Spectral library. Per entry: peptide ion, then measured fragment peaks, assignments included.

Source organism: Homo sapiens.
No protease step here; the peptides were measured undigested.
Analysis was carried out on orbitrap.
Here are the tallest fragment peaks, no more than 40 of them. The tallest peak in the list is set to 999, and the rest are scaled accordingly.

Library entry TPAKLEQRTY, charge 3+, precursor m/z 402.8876
110.071 104
120.081 88
129.102 999
130.086 66
136.076 238 immonium Y
141.102 176 int PA-CO
143.118 74
147.113 70
153.102 46
169.097 86 int PA
171.113 81 a2
175.119 42
182.081 63 y1
200.139 131 int AK
203.081 94
227.034 87
229.165 59
309.131 138
309.917 48
349.190 50
367.023 87
386.239 41
439.230 51 y3
460.746 54 y7-NH3 2+
462.273 45
550.262 60 y4-NH3
553.304 43 y9 2+
567.288 342 y4
590.370 56
646.352 48
678.320 49 y5-H2O
696.331 486 y5
792.390 43 y6-NH3
809.414 902 y6
937.509 451 y7
942.535 188
1008.546 604 y8
1105.598 247 y9
1179.611 48
1179.701 52
Conf.: 99%